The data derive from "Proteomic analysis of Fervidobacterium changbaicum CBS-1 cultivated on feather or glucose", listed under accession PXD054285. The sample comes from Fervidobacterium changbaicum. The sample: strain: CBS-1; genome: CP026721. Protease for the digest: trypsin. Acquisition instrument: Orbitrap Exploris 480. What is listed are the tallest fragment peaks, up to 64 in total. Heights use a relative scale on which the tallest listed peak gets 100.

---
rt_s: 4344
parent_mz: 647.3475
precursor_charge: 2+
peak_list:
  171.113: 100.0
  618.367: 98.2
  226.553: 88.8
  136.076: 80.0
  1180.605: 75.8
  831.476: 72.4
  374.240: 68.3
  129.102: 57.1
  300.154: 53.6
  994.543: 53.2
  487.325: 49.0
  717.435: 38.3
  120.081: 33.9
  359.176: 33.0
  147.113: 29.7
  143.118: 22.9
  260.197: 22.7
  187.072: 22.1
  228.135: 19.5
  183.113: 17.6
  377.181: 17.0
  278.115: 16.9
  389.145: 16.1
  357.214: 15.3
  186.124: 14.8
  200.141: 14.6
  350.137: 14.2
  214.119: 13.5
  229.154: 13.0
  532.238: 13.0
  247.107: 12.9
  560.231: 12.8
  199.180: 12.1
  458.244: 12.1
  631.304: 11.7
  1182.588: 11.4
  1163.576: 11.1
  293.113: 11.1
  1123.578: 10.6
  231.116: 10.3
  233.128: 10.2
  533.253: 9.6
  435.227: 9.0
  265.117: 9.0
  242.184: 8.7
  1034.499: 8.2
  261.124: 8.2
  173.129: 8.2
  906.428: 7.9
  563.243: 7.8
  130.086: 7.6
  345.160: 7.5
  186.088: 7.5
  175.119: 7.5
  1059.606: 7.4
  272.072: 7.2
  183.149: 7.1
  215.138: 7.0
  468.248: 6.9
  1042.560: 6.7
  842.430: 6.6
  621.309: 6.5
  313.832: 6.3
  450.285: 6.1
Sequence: IGEYNVMINLK (0.99)
Mods: none
Backbone bonds with an ion: 10 of 10
Protein: Formiminotransferase-cyclodeaminase (CBS1_04745, A0ABX5QUM4)
Location: 157-167
Observed mass: 1292.680 Da
Identified fragments:
m/z 129.102: y1-H2O
m/z 130.086: y1-NH3
m/z 136.076: Imm-Y
m/z 143.118: a2
m/z 147.113: y1
m/z 171.113: b2
m/z 186.124: int. NV-CO
m/z 187.072: int. GE
m/z 200.141: int. IN-CO
m/z 214.119: int. NV
m/z 228.135: int. IN
m/z 231.116: int. VM
m/z 242.184: y2-H2O
m/z 260.197: y2
m/z 265.117: int. EY-CO
m/z 278.115: int. YN
m/z 293.113: int. EY
m/z 300.154: b3
m/z 345.160: int. NVM
m/z 350.137: int. GEY
m/z 357.214: y3-NH3
m/z 359.176: int. MIN
m/z 374.240: y3
m/z 377.181: int. YNV
m/z 458.244: int. NVMI
m/z 487.325: y4
m/z 560.231: b5-NH3
m/z 618.367: y5
m/z 717.435: y6
m/z 831.476: y7
m/z 994.543: y8
m/z 1034.499: b9
m/z 1123.578: y9
m/z 1163.576: y10-NH3
m/z 1180.605: y10